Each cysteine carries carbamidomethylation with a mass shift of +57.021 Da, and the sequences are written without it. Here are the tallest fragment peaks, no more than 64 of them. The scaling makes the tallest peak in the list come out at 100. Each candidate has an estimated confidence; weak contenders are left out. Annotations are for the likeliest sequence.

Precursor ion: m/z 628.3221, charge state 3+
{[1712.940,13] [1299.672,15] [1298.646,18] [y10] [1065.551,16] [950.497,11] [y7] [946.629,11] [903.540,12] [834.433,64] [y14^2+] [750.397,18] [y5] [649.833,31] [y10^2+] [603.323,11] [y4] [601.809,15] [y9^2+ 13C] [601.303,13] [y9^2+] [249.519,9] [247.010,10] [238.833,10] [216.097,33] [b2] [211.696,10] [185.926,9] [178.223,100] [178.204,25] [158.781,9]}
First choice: SQAALNPHNTVFDAK(+114.04)R
Estimated probability: 90%
Modifications: a diglycine remnant of ubiquitin on K15; Formula: C80H127N27O26; Error: -0.0 ppm; Bonds covered: 6 of 15; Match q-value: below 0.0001

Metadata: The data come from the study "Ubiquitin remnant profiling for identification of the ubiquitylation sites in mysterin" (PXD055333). Sample species: Homo sapiens. Sample conditions: strain: HEK293T; material: cells; genotype: mysterin ATPase mutant (K2426A/K2775A) overexpression; extract: K-ε-GG ubiquitin remnant peptide enrichment. Enzymatic digestion was performed using trypsin. Fragment spectra were generated by HCD and measured on Orbitrap Fusion Lumos.